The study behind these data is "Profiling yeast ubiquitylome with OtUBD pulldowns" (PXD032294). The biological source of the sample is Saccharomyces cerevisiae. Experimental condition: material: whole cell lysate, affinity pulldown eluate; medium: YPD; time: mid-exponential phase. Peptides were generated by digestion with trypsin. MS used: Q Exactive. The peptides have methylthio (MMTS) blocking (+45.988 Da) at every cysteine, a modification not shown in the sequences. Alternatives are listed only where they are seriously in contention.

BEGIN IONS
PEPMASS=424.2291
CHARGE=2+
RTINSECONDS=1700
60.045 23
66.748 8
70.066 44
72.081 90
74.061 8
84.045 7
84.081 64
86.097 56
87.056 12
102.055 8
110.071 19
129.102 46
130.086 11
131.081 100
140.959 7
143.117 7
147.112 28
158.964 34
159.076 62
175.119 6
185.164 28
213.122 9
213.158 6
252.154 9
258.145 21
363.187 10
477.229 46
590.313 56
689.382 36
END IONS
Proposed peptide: SAVINSEK
Reliability: almost certain
PTMs: none
Intensity explained: 82%
Bonds covered: 5 of 7
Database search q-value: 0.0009
Protein: U3 small nucleolar RNA-associated protein 8 (UTP8, P53276)
Protein positions: 366-373
Observed mass: 846.444 Da
Order taken from the database: S1-A2, S6-E7
Identified fragments: 60.045 a1, 72.081 imm V, 84.045 imm E-H2O, 84.081 imm K-NH3, 86.097 imm L/I, 87.056 imm N, 102.055 imm E, 129.102 y1-H2O, 130.086 y1-NH3, 131.081 a2, 147.112 y1, 159.076 b2, 185.164 VI-CO internal, 213.158 VI internal, 258.145 b3, 363.187 y3, 477.229 y4, 590.313 y5, 689.382 y6